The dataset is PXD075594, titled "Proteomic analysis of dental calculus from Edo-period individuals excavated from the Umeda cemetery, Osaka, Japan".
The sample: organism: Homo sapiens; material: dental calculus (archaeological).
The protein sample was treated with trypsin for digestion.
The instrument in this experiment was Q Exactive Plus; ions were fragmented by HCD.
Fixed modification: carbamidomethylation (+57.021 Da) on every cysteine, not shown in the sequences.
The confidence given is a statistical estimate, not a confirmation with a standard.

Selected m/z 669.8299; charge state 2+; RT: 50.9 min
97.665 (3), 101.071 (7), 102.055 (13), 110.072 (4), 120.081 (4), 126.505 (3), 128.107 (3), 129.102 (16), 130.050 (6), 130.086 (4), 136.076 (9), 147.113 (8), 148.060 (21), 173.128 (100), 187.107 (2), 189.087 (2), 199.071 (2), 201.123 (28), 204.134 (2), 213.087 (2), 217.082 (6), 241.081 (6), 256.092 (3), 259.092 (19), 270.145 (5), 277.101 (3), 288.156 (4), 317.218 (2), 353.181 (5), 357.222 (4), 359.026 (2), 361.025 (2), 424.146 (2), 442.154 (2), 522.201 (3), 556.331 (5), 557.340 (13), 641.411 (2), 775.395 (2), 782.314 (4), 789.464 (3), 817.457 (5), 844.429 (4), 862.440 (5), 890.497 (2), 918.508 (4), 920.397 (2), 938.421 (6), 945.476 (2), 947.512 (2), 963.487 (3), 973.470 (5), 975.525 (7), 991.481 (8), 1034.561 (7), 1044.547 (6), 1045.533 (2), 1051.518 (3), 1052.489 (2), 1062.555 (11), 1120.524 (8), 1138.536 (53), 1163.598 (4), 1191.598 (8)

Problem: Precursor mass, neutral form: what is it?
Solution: 1337.645 Da, which is the difference m/z − 1.00728 multiplied by 2.

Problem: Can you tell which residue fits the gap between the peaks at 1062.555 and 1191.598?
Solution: For a gap of 129.043, the match is glutamate (E), with residue mass 129.043.

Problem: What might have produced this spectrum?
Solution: TVSIRPYTGSEE, 0.99

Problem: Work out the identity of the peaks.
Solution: 148.06 -> y1, 277.10 -> y2, 522.20 -> y5, 782.31 -> y7, 938.42 -> y8, 1138.54 -> y10, 201.12 -> b2, 288.16 -> b3, 557.34 -> b5, 817.46 -> b7, 918.51 -> b8, 975.53 -> b9, 1062.56 -> b10, 1191.60 -> b11, 130.05 -> y1-18, 259.09 -> y2-18, 1120.52 -> y10-18, 270.15 -> b3-18, 1044.55 -> b10-18, 1045.53 -> b10-17, 173.13 -> a2, 789.46 -> a7, 1034.56 -> a10, 1163.60 -> a11, 187.11 -> internal VS, 189.09 -> internal SE-28, 199.07 -> internal SE-18, 217.08 -> internal SE, 357.22 -> internal SIR, 102.06 -> immonium E, 136.08 -> immonium Y

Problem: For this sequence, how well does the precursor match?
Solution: The calculated m/z is 669.8304, so the error is -0.8 ppm.